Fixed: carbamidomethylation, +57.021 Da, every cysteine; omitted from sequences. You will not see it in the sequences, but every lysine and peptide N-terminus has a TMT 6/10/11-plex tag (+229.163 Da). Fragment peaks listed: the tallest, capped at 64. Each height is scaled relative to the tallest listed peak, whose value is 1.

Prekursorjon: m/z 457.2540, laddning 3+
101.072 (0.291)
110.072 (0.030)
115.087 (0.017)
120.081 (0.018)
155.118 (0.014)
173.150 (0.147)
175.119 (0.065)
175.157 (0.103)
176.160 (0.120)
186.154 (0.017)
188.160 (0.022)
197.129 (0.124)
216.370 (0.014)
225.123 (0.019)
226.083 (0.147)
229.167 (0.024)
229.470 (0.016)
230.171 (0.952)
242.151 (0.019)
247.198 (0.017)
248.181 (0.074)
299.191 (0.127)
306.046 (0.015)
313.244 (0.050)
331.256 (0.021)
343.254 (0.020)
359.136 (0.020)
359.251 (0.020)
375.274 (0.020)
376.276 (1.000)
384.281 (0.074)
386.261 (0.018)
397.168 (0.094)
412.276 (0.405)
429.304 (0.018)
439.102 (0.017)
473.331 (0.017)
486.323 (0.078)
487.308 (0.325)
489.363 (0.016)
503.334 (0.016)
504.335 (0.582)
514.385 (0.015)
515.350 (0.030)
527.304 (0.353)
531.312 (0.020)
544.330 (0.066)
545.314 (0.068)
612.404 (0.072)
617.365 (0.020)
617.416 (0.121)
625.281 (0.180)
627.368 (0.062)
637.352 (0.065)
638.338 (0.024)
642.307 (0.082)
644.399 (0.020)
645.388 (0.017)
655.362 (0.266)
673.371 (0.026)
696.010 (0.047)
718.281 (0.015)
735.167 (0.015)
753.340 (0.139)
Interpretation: S(ph)LQDIQK (about even, 40%); or S(ph)LDQQIK (less likely, 25%); or S(ph)LQDLQK (less likely, 20%); or S(ph)LDQIQK (less likely, 5%)
Interpreted peaks (first sequence):
immonium Q 101.072
whole tag 230.171
internal LQ 242.151
y1-NH3 359.251
y1 376.276
b1 397.168
b2-H3PO4 412.276
y2-H2O 486.323
y2 504.335
y3 617.416
b4-H3PO4 655.362
b4 753.340

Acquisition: Material from Homo sapiens was analysed. Tandem mass spectra were obtained on Q Exactive.